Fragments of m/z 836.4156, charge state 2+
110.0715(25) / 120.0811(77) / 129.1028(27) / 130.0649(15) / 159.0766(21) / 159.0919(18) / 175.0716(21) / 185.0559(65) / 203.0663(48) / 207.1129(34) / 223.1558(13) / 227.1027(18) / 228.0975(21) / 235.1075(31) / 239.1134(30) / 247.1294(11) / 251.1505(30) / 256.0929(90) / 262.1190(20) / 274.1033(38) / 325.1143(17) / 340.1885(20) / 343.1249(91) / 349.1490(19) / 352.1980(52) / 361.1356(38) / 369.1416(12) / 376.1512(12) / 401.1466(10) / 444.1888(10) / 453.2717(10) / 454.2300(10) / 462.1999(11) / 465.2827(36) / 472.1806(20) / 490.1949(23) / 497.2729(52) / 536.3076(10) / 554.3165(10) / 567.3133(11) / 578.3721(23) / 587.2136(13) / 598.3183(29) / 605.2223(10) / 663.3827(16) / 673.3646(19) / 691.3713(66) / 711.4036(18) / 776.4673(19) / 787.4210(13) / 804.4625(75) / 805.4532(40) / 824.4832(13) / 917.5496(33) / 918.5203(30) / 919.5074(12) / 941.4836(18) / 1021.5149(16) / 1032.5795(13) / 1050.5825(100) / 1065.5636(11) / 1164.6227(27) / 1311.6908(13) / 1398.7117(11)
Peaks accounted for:
y2 247.1294
y4 497.2729
y5 598.3183
y6 711.4036
y7 824.4832
y9 1050.5825
y10 1164.6227
y11 1311.6908
y12 1398.7117
b2 203.0663
b3 274.1033
b4 361.1356
y9-18 1032.5795
b2-18 185.0559
b3-18 256.0929
b4-18 343.1249
b5-18 490.1949
b6-17 605.2223
a2 175.0716
internal-SA 159.0766
internal-SF-28 207.1129
internal-HI-28 223.1558
internal-PE 227.1027
internal-SF 235.1075
internal-TH 239.1134
internal-HI 251.1505
internal-FN 262.1190
internal-PEL 340.1885
internal-SFN 349.1490
internal-LTH 352.1980
internal-PELL 453.2717
internal-NPEL 454.2300
internal-LLTH 465.2827
internal-PELLT 554.3165
immonium H 110.0715
immonium F 120.0811
Putative peptide: DSASFNPELLTHILD
Confidence: 0.99
Competing matches: none close
Calculated monoisotopic mass: 1670.8152 Da; Precursor error: +0.9 ppm; Intensity explained: 66%; Bonds covered: 10 of 14; Protein: Peroxisomal acyl-coenzyme A oxidase 1 (ACOX1, Q15067); Location: 10-24; Residues the ladder does not order: D1-S2, P7-E8, H12-I13, L14-D15

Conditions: Species of origin: Homo sapiens. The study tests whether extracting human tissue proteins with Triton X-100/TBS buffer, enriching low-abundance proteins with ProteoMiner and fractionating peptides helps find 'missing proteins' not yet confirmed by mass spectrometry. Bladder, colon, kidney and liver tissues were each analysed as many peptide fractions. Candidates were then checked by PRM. Sample conditions: material: liver tissue; method: LC-MS/MS, Q Exactive HF. Fragmentation was carried out by HCD.